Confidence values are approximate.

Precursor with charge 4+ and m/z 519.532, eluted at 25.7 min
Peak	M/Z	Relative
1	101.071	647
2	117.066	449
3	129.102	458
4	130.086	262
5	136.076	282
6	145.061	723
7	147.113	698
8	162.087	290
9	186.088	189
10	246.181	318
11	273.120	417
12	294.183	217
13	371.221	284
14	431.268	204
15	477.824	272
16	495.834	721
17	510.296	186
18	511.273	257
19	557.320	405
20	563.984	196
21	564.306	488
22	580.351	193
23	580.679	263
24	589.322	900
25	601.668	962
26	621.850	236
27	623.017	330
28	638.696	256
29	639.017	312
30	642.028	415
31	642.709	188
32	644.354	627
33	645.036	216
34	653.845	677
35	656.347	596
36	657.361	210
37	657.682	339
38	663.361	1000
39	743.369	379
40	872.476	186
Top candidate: SGQIRNLESARVSM[Oxidation]VGQVK
Certainty: very high, 99%
Modifications: oxidation on M14
Calculated monoisotopic mass: 2074.0953 Da
Matched intensity: 57%
Backbone bonds with an ion: 8 of 18
Protein match: Protein phosphatase methylesterase 1 (PPME1, Q9Y570)
Residues: 218-236
Species: Homo sapiens
Residues the ladder does not order: I4-N6, S9-Q17
Labelled peaks:
- y1, 147.113
- y2, 246.181
- y11(2+), 589.322
- y12(2+), 653.845
- y16(3+), 601.668
- y17(3+), 644.354
- y18(3+), 663.361
- b2, 145.061
- b3, 273.120
- b6, 656.347
- y1-18, 129.102
- y1-17, 130.086
- y11-64(2+), 557.320
- a2, 117.066
- internal GQ, 186.088
- imm Q, 101.071

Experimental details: Organism of origin: Homo sapiens. Peptides were produced with trypsin as the protease. Acquired with HCD fragmentation.